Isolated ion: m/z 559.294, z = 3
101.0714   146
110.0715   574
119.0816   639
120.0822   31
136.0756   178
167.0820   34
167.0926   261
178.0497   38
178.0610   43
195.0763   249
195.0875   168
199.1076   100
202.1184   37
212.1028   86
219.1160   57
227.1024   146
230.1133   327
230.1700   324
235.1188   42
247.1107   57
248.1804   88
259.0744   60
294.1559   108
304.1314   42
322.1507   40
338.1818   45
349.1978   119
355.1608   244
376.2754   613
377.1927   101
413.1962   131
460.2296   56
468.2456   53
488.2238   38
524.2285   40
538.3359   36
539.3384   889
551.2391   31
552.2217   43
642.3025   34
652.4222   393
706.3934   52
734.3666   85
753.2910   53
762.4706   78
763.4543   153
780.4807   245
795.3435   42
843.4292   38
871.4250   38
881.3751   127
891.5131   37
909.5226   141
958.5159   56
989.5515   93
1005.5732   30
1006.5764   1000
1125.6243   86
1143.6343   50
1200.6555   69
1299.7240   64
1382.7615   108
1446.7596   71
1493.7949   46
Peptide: TQM(ox)VGHPEQLYK(tmt)
Assignment confidence: confident
Mods: oxidation on M3 and a TMT 6/10/11-plex tag on K12
Elemental formula: C71[13C]4H119N18[15N]O22S
Share of listed intensity explained: 74%
Neutral mass: 1674.860 Da
Residues whose order the peaks leave open: T1-Q2
Peaks accounted for: {"y1": 376.28, "y2": 539.34, "y3": 652.42, "y4": 780.48, "y5": 909.52, "y6": 1006.58, "y7": 1143.63, "y8": 1200.66, "y9": 1299.72, "y10": 1446.76, "b2": 230.11, "y4-H2O": 762.47, "y4-NH3": 763.45, "y5-H2O": 891.51, "y6-NH3": 989.55, "y7-H2O": 1125.62, "y10-CH4SO": 1382.76, "b2-H2O": 212.10, "a2": 202.12, "int. GH-CO": 167.09, "int. GH": 195.09, "int. PE-CO": 199.11, "int. M(ox)V-CO": 219.12, "int. PE": 227.10, "int. HP": 235.12, "int. M(ox)V": 247.11, "int. VGH": 294.16, "int. M(ox)VG": 304.13, "int. PEQ": 355.16, "int. PEQL": 468.25, "imm. Q": 101.07, "imm. H": 110.07, "imm. Y": 136.08, "tag ion": 230.17}

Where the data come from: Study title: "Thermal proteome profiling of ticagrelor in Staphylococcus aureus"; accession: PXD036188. The sample analysed here came from Staphylococcus aureus. Proteolysis was carried out with trypsin. The instrument was Q Exactive.